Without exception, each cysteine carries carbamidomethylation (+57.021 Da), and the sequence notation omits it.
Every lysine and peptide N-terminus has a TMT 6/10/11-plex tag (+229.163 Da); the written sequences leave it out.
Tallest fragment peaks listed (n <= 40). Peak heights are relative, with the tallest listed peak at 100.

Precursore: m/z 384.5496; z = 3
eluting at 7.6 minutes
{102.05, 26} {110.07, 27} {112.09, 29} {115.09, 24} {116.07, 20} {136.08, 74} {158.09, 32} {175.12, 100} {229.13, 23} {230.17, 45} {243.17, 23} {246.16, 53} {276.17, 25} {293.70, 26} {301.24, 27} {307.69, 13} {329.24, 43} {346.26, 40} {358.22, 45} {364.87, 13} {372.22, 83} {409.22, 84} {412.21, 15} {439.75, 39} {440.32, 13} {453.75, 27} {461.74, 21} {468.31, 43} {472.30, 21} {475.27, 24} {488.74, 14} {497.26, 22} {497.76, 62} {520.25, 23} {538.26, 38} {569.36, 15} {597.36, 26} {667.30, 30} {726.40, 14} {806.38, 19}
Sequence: VREEYAR (99%)
PTMs: only the fixed ones
Chemical formula: C47[13C]4H83N14[15N]O15
Bond coverage: 6 of 6
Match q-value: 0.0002
From protein: Dienelactone hydrolase domain-containing protein (CTHT_0013300, G0S1E4)
Residues: 322-328
Taxon: Chaetomium thermophilum
Neutral mass: 1150.627 Da
Stretches of unproven order: none
Peak assignments: 175.12 is y1, 246.16 is y2, 409.22 is y3, 538.26 is y4, 667.30 is y5, 412.21 is y6 2+, 329.24 is b1, 243.17 is b2 2+, 307.69 is b3 2+, 372.22 is b4 2+, 453.75 is b5 2+, 158.09 is y1-NH3, 229.13 is y2-NH3, 520.25 is y4-H2O, 806.38 is y6-NH3, 468.31 is b2-NH3, 597.36 is b3-NH3, 726.40 is b4-NH3, 301.24 is a1, 102.05 is imm(E), 112.09 is imm(R-NH3), 136.08 is imm(Y), 230.17 is intact tag

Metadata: Source species: Thermochaetoides thermophila. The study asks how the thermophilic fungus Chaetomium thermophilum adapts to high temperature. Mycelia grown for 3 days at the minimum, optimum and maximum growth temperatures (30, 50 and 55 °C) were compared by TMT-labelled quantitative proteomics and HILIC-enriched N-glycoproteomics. Sample details: strain: CGMCC 3.17990; material: mycelium; medium: CCM medium; time: 3 days growth; temperature: 30, 50 and 55 °C mixed in one TMT set; fraction: 10. Digestion protease: trypsin. Instrument used: Q Exactive Plus. Fragmentation used: HCD.